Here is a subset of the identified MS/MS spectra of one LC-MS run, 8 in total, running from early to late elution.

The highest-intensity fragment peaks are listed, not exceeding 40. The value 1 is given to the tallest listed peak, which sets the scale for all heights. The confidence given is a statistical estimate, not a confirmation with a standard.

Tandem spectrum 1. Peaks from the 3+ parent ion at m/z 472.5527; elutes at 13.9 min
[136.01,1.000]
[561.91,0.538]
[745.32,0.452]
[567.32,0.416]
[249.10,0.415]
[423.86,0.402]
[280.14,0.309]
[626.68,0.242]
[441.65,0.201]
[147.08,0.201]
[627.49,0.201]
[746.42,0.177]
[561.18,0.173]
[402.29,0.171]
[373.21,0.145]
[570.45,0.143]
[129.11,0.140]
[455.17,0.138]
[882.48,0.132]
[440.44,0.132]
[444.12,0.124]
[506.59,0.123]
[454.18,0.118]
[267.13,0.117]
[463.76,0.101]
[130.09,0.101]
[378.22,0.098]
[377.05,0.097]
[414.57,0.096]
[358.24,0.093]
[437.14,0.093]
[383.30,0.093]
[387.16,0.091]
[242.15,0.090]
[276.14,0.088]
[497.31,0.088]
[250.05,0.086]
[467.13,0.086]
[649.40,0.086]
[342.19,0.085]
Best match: YLQEHPEDQEK (almost certain, 99%)
Chemical formula: C61H90N16O23
Taxon: Mus musculus
Order not shown by the fragments: Y1-L2, Q3-E4, P6-Q9
Annotated peaks: 129.11 y(1)-18 | 136.01 imm(Y) | 147.08 y(1) | 249.10 a(2) | 276.14 y(2) | 373.21 y(6)^2 | 387.16 b(3)-18 or y(3)-17 | 440.44 b(7)-18^2 | 441.65 y(7)^2 | 506.59 y(8)^2 or b(8)^2 | 570.45 y(9)^2 | 745.32 y(6) | 746.42 y(6)+i | 882.48 y(7)

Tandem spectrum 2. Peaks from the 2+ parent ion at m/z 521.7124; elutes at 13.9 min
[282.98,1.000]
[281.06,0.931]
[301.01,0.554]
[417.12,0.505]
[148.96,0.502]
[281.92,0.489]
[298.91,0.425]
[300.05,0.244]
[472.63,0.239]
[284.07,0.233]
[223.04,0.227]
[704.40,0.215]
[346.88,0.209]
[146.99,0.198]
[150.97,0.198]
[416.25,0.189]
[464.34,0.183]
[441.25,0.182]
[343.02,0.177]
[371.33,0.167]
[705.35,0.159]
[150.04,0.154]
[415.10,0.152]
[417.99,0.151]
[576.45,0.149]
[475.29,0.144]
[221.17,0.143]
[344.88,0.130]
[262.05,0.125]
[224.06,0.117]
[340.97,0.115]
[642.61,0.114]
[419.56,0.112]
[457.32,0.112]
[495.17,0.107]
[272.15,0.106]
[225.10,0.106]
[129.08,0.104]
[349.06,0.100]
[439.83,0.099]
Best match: NM[+15.9949]M[+15.9949]GLDSDK (highly likely, 90%)
Chemical formula: C39H67N11O18S2
Taxon: Mus musculus
Order not shown by the fragments: N1-L5, S7-D8
Annotated peaks: 129.08 y(1)-18 | 146.99 y(1) | 262.05 b(2) or y(2) | 349.06 y(3) | 464.34 y(4)

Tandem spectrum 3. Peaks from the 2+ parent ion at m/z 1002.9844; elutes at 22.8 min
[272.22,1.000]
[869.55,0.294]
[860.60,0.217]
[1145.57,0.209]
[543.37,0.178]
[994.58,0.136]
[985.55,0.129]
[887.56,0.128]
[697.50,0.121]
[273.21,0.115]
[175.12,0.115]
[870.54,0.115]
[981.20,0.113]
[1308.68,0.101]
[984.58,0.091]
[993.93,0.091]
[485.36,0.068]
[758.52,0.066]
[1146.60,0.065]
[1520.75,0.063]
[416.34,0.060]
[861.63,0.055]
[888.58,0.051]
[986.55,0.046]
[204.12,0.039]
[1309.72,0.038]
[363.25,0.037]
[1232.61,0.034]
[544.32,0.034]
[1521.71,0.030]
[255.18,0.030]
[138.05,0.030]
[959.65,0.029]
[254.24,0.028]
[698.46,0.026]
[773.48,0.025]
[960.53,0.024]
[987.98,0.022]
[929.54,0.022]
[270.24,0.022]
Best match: ATVGRPDTMTDSPALETSR (highly likely, 90%)
Chemical formula: C81H137N25O32S
Taxon: Mus musculus
Order not shown by the fragments: A1-V3, G4-R5, P6-D7, T8-M9, T10-D11, P13-E16, T17-S18
Annotated peaks: 175.12 y(1) | 254.24 b(3)-18 | 255.18 b(3)-17 | 272.22 b(3) | 363.25 y(3) | 485.36 b(5) | 697.50 b(7) | 698.46 b(7)+i | 773.48 y(7) | 860.60 y(8) | 861.63 y(8)+i | 929.54 b(9) | 993.93 precursor-18^2 | 1145.57 b(11) | 1146.60 b(11)+i | 1232.61 b(12) | 1308.68 y(12) | 1309.72 y(12)+i | 1520.75 y(14) | 1521.71 y(14)+i

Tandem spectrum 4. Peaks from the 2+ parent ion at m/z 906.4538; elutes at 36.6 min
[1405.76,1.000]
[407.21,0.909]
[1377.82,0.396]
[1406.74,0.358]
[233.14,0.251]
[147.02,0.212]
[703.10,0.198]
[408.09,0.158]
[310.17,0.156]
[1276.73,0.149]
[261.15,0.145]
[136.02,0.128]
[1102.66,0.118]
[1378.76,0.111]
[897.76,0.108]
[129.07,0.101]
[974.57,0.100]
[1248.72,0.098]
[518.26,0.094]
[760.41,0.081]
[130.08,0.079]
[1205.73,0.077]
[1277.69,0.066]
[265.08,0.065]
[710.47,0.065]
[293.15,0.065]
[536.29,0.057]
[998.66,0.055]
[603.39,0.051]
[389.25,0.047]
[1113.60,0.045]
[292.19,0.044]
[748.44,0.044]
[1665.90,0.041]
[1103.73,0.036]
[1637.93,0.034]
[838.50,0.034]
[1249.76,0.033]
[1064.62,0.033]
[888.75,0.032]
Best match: YEDALRLLQCAEPYK (almost certain, 99%)
Chemical formula: C81H126N20O25S
Taxon: Mus musculus
Order not shown by the fragments: Y1-E2, A4-R6
Annotated peaks: 129.07 y(1)-18 | 147.02 y(1) | 265.08 a(2) | 292.19 y(2)-18 | 310.17 y(2) | 389.25 y(3)-18 | 407.21 y(3) | 518.26 y(4)-18 | 536.29 y(4) | 603.39 b(10)^2 | 703.10 y(12)^2 | 710.47 y(6) | 748.44 b(6) | 760.41 y(13)^2 | 838.50 y(7) | 897.76 precursor-18^2 | 974.57 b(8) | 1064.62 y(9) | 1102.66 b(9) | 1103.73 b(9)+i | 1205.73 b(10) | 1248.72 a(11) | 1276.73 b(11) | 1277.69 b(11)+i | 1377.82 a(12) | 1405.76 b(12) | 1406.74 b(12)+i | 1637.93 a(14) | 1665.90 b(14)

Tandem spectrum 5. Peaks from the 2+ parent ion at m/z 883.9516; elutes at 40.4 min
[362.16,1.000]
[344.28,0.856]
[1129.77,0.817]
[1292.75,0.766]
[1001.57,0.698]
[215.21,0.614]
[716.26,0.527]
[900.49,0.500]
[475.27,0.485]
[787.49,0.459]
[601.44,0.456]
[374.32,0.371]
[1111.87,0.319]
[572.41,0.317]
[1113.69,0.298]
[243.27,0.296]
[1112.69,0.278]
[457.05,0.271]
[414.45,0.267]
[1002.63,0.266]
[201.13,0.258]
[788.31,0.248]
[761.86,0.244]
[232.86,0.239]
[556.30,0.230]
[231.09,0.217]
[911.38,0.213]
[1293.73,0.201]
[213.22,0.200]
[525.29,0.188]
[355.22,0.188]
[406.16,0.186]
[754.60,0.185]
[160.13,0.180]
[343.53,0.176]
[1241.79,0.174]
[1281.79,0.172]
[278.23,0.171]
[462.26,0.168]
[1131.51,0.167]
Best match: MTELYQTLADLNNIK (almost certain, 99%)
Chemical formula: C77H127N19O26S
Taxon: Mus musculus
Order not shown by the fragments: M1-E3, L11-N12, N13-K15
Annotated peaks: 215.21 b(2)-18 | 243.27 y(2)-17 | 362.16 b(3) | 374.32 y(3) | 475.27 b(4) | 601.44 y(5) | 716.26 y(6) | 787.49 y(7) | 788.31 y(7)+i | 900.49 y(8) | 1001.57 y(9) | 1002.63 y(9)+i | 1129.77 y(10) | 1292.75 y(11) | 1293.73 y(11)+i

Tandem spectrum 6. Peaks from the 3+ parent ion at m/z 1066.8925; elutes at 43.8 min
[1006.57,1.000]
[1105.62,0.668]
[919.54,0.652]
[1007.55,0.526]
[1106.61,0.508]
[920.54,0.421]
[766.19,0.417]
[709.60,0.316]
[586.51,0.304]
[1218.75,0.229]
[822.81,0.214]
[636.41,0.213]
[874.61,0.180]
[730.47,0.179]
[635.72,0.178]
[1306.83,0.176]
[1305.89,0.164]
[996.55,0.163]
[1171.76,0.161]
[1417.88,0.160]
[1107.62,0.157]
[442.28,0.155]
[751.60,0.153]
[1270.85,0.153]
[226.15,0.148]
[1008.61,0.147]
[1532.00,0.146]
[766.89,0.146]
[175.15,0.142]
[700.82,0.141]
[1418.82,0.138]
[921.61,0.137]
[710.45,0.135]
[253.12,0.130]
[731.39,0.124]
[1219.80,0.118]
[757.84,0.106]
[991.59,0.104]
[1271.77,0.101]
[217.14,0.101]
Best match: LRPLSYPQTDVFLICFSLVSPASFENVR (highly likely, 90%)
Chemical formula: C148H228N36O41S
Order not shown by the fragments: L1-Y6, P7-D10, C15-F16, P21-A22, S23-V27
Annotated peaks: 175.15 y(1) | 586.51 b(10)^2 | 709.60 b(12)^2 | 730.47 b(6) | 751.60 y(6) | 766.19 b(13)^2 | 822.81 b(14)^2 | 919.54 y(8) | 920.54 y(8)+i | 1006.57 y(9) | 1007.55 y(9)+i | 1105.62 y(10) | 1106.61 y(10)+i | 1171.76 b(10) | 1218.75 y(11) | 1219.80 y(11)+i | 1270.85 b(11) | 1271.77 b(11)+i | 1305.89 y(12) | 1417.88 b(12) | 1418.82 b(12)+i

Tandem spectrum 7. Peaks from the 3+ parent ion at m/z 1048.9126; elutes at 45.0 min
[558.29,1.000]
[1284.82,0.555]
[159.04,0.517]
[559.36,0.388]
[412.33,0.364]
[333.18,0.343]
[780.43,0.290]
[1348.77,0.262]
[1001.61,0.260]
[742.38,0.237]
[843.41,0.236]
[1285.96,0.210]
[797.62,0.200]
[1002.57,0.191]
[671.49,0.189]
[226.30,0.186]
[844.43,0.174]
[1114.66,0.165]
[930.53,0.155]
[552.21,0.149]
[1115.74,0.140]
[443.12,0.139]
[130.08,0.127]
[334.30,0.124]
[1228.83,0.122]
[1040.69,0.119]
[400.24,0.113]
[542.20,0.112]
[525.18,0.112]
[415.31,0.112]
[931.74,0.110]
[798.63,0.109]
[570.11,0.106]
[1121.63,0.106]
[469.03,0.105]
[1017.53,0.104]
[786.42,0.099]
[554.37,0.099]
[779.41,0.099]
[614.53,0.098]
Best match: ANSGLQLLGYFLALGGWVGIIASTALPQWK (highly likely, 90%)
Chemical formula: C150H230N36O38
Taxon: Mus musculus
Order not shown by the fragments: A1-L8, G9-Y10, F11-A13, L14-V18, P27-Q28, W29-K30
Annotated peaks: 130.08 y(1)-17 | 159.04 imm(W) | 333.18 y(2) | 415.31 a(5) | 443.12 b(5) or y(3)-18 | 554.37 b(6)-17 | 558.29 y(4) | 559.36 y(4)+i | 614.53 y(11)^2 | 671.49 y(5) | 742.38 y(6) | 779.41 b(8)-18 or b(16)-18^2 | 780.43 b(8)-17 | 797.62 b(8) | 798.63 b(8)+i | 843.41 y(7) | 930.53 y(8) | 1001.61 y(9) | 1002.57 y(9)+i | 1017.53 b(10) | 1114.66 y(10) | 1115.74 y(10)+i | 1228.83 b(25)-18^2 | 1284.82 y(12) | 1285.96 y(12)+i | 1348.77 b(13)

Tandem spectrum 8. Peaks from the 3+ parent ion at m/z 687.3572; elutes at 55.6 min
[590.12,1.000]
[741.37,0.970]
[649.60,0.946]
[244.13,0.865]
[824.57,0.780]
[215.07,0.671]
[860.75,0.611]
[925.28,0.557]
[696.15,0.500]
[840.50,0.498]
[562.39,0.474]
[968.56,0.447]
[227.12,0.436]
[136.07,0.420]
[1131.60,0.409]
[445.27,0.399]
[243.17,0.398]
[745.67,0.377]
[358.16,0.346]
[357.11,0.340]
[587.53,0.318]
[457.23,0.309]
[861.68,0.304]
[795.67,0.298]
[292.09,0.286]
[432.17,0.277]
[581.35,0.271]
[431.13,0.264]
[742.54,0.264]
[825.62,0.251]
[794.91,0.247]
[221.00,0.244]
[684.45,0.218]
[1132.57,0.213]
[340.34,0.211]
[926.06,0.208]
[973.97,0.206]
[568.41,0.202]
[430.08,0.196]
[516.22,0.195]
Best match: MPEM[+15.9949]AVPDVHLPELQLPK (highly likely, 90%)
Chemical formula: C92H150N22O27S2
Taxon: Mus musculus
Order not shown by the fragments: M1-E3, M4-D8, V9-H10, P12-L14, P17-K18
Annotated peaks: 243.17 y(4)^2 | 244.13 y(2) | 340.34 y(3)-17 or b(3)-18 | 357.11 y(3) | 358.16 b(3) | 562.39 b(10)^2 | 568.41 y(15)^3 | 581.35 y(5)-17 | 587.53 y(10)^2 | 684.45 y(12)-18^2 | 824.57 y(7) | 825.62 y(7)+i

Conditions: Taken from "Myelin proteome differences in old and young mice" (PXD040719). Species: Mus musculus. Conditions of this sample: strain: C57BL/6J; material: sciatic nerve myelin fraction (pooled nerves); extract: myelin isolated by sucrose gradient ultracentrifugation. Digest: trypsin. MS/MS on Orbitrap Fusion Lumos, fragmentation by HCD. Fragment m/z values are accurate only to about 0.5.